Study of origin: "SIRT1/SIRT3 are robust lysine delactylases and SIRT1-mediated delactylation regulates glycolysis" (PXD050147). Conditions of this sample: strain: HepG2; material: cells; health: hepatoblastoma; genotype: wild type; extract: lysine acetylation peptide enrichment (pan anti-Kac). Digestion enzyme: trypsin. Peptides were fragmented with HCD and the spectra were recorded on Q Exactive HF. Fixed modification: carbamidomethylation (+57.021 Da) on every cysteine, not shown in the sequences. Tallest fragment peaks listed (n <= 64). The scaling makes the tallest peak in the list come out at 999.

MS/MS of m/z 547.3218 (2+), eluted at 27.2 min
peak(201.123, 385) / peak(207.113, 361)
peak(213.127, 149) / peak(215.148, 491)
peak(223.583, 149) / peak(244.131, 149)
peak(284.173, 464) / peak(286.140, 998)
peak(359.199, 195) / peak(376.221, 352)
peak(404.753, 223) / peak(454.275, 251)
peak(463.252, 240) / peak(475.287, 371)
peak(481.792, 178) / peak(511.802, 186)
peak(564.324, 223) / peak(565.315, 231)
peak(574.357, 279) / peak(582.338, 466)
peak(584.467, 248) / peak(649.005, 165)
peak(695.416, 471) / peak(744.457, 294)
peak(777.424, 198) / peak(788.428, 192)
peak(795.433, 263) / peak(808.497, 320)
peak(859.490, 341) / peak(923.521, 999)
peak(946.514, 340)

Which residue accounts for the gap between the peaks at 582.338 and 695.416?
Here the gap is 113.078, a match for leucine or isoleucine (L/I) with its residue mass of 113.084.

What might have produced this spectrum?
AVDLIQK[Acetyl]HK (0.99)

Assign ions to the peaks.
[(284.173, "y2"), (286.140, "b3"), (404.753, "y6++"), (454.275, "y3"), (511.802, "y8++"), (564.324, "y4-H2O"), (565.315, "y4-NH3"), (582.338, "y4"), (695.416, "y5"), (808.497, "y6"), (923.521, "y7")]

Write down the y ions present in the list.
y2, y3, y4, y5, y6, y7 and y8.

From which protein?
Flap endonuclease 1 (FEN1, P39748), residues 246 to 254.